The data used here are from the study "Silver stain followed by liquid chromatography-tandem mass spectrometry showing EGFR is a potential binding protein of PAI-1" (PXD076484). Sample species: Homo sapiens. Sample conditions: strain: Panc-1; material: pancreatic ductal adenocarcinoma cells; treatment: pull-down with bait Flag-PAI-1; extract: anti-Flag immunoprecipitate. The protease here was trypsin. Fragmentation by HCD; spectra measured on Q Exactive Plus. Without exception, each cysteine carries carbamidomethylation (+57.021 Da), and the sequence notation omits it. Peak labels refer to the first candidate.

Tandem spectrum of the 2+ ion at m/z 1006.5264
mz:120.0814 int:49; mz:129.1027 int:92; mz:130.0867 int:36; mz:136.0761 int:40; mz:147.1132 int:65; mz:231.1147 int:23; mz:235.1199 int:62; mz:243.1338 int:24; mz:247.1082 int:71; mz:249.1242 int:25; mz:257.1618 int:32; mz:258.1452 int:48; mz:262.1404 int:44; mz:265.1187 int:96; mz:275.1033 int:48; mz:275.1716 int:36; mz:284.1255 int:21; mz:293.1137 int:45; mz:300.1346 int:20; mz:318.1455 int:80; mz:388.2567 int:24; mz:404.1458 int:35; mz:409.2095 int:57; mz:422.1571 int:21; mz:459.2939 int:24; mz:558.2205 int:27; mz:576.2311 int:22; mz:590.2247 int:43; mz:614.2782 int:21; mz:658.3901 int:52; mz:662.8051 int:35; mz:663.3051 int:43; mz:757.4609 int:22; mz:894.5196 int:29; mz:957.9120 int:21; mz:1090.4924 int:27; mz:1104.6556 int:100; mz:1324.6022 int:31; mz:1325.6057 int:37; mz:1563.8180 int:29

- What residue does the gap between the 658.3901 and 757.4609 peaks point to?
  Spacing 99.0708 -> valine (V), residue mass 99.0684.

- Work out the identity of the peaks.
  147.1132 y1 +K | 275.1716 y2 +Q | 388.2567 y3 +L | 459.2939 y4 +A | 658.3901 y6 +AQ | 757.4609 y7 +V | 894.5196 y8 +H | 1104.6556 y10 +PL | 1563.8180 y14 | 249.1242 b2 +FT | 129.1027 y1-18 | 130.0867 y1-17 | 257.1618 y2-18 | 258.1452 y2-17 | 231.1147 b2-18 | 318.1455 b3-18 | 120.0814 imm. F

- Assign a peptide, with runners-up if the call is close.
  1. FTSLSDQEPLHVAQALQK	confident, 99%

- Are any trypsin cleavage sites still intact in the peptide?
  It has none.